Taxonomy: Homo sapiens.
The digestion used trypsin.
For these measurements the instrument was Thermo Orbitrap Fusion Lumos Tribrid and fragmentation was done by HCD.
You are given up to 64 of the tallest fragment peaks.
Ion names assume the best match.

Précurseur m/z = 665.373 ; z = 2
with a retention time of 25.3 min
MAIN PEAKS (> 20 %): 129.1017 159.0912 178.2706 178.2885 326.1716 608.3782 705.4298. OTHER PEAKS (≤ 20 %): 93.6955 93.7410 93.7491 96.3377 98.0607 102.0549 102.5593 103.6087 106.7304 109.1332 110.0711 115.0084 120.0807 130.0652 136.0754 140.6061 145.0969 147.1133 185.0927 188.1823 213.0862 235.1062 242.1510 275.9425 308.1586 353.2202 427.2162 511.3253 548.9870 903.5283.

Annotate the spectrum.
y1-H2O: 129.1017
y1: 147.1133
a2: 185.0927
b2: 213.0862
b3-H2O: 308.1586
b3: 326.1716
y7++: 353.2202
b4: 427.2162
y5: 511.3253
y6: 608.3782
y7: 705.4298
y9: 903.5283

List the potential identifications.
1. DPLTPTPPPPVAK (prob. 99%)